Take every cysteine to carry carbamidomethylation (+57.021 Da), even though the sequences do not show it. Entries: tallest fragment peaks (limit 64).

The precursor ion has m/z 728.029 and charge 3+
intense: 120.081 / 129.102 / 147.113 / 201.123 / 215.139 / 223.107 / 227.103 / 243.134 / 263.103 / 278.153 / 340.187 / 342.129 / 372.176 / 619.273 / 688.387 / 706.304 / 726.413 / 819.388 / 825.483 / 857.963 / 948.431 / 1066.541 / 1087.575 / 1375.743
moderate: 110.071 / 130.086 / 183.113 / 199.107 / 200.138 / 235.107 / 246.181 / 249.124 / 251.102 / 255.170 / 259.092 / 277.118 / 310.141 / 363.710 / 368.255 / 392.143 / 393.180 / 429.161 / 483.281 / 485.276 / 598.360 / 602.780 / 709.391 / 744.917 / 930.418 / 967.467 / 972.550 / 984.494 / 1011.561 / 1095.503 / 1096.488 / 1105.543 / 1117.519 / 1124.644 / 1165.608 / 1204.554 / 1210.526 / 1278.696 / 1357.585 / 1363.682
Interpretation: IKENIQVFDFELSPEDMK
Estimated confidence: high, 98%
Elemental formula: C98H152N22O32S
Backbone bonds with an ion: 13 of 17
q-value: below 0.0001
Measured neutral mass: 2181.065 Da
Order not shown by the fragments: I1-N4, P14-E15
Annotated peaks: 120.081 [immonium F], 129.102 [y1-H2O], 130.086 [y1-NH3], 147.113 [y1], 183.113 [int(LS-H2O)], 199.107 [int(PE-CO)], 201.123 [int(LS)], 215.139 [int(EL-CO)], 227.103 [int(PE)], 235.107 [int(FD-CO)], 243.134 [int(EL)], 249.124 [int(FE-CO)], 263.103 [int(FD)], 277.118 [int(FE)], 278.153 [y2], 310.141 [y5 2+], 342.129 [int(PED)], 363.710 [b6 2+], 392.143 [int(DFE)], 393.180 [y3], 429.161 [int(SPED)], 485.276 [b4], 598.360 [b5], 619.273 [y5], 706.304 [y6], 709.391 [b6-NH3], 726.413 [b6], 819.388 [y7], 825.483 [b7], 930.418 [y8-H2O], 948.431 [y8], 972.550 [b8], 1087.575 [b9], 1095.503 [y9], 1210.526 [y10], 1357.585 [y11], 1363.682 [b11]

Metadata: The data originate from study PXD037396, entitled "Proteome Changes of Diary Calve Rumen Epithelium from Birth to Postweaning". Species sampled: Bos taurus. Conditions of this sample: strain: Holstein; material: rumen epithelium. Enzyme: trypsin. Spectra were recorded on Q Exactive HF using HCD fragmentation.